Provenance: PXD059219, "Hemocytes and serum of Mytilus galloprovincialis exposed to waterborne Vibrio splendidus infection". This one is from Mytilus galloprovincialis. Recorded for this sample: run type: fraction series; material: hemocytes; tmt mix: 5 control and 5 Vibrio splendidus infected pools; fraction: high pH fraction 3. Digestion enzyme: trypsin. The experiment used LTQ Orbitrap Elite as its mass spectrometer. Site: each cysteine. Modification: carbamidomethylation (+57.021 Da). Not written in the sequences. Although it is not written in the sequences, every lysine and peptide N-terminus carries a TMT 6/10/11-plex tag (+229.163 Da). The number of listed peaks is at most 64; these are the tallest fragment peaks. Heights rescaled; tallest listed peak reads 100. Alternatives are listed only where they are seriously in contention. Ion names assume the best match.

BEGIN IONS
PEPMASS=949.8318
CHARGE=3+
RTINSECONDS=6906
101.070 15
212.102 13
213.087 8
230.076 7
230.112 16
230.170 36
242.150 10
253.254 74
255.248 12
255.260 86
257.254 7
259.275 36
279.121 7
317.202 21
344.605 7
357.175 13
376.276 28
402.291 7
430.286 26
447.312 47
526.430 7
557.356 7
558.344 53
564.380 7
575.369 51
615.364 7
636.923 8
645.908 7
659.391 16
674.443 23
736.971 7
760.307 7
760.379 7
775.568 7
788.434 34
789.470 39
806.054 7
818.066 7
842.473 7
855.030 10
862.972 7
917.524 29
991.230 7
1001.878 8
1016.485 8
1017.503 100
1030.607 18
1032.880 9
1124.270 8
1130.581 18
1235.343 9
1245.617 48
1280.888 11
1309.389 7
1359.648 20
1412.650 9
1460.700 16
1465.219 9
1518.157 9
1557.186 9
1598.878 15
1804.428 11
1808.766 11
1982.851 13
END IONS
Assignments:
376.276	y1
447.312	y2
575.369	y3
674.443	y4
789.470	y5
917.524	y6
1030.607	y7
317.202	b1
430.286	b2
558.344	b3
659.391	b4
788.434	b5
1017.503	b7
1130.581	b8
1245.617	b9
1359.648	b10
1460.700	b11
557.356	y3-H2O
402.291	a2
212.102	int. QT-H2O
230.076	int. ND
230.112	int. QT
242.150	int. IQ
357.175	int. LQD
101.070	imm. Q
230.170	intact tag
Likeliest peptide: SIQTENDLDNTQTQLQDVQAK
Confidence in the match: 99%
Lower-ranked matches: -
Mods: only the fixed ones
Mass error: +2.5 ppm
Matched intensity: 59%
Stretches of unproven order: N6-D7, Q12-Q14